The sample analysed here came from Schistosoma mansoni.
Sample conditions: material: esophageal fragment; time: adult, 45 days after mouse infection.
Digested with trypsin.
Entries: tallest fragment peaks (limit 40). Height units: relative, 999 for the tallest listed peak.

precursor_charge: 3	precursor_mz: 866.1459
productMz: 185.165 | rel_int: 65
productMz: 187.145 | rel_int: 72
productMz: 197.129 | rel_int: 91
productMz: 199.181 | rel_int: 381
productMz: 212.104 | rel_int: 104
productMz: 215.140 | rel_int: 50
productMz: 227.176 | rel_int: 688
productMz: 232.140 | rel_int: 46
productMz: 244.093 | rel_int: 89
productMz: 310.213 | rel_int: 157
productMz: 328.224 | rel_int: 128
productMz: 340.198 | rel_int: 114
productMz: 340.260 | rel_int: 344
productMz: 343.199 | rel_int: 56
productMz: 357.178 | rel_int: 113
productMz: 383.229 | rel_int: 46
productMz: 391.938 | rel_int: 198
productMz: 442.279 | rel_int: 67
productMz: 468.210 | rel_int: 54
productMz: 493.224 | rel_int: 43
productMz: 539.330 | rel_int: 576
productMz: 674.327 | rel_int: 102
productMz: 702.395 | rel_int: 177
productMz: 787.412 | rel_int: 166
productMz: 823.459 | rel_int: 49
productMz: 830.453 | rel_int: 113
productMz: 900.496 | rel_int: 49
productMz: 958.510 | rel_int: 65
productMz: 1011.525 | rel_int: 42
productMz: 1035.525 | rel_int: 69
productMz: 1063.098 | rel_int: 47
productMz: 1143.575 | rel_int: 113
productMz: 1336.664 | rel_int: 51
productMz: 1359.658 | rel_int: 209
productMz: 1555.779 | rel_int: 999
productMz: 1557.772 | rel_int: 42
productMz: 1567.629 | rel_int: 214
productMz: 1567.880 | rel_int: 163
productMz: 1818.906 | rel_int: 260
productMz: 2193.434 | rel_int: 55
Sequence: ILLVPNKPLC[Carbamidomethyl]LETFQQYPPLGR (confidence 0.90)
Mods: carbamidomethylation on C10; Formula: C121H194N30O31S; Precursor error: -3.4 ppm; Specificity: one end was not made by the enzyme; Residues the ladder does not order: V4-F14, P19-L20, G21-R22
Annotated peaks: 227.176 -> b2 | 539.330 -> y5 | 199.181 -> a2 | 340.260 -> b3 | 702.395 -> y6 | 310.213 -> internal LVP | 340.198 -> internal PNK | 830.453 -> y7 | 212.104 -> internal PN | 197.129 -> internal VP | 442.279 -> y4 | 958.510 -> y8 | 232.140 -> y2